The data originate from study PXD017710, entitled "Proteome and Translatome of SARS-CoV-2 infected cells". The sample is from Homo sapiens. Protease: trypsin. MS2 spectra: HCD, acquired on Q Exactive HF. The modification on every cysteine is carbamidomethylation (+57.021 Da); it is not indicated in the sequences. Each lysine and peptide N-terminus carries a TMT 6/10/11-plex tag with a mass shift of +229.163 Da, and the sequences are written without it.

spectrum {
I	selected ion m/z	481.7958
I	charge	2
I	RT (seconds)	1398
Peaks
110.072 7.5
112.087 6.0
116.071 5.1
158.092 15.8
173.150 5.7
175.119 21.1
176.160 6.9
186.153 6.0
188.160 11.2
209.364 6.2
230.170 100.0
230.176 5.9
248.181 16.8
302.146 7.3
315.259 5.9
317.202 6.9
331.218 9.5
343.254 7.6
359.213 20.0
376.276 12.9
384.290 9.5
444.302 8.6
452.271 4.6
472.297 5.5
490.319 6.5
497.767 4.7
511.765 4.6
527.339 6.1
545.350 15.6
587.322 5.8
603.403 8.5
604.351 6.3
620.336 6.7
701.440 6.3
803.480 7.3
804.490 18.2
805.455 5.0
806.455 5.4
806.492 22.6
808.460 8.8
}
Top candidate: LTTVGSR - 98%
PTMs: only the fixed ones; Molecular formula: C38[13C]4H76N11[15N]O13; Calculated mass: 961.5759 Da; Precursor error: +1.2 ppm; Bond coverage: 5 of 6; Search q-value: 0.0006; Species: Homo sapiens; Neutral mass: 961.577 Da
Annotated peaks: 112.087: immonium R-NH3, 158.092: y1-NH3, 175.119: y1, 230.170: cleaved tag, 302.146: y3-NH3, 315.259: a1, 343.254: b1, 444.302: b2, 527.339: b3-H2O, 545.350: b3, 620.336: y6, 701.440: b5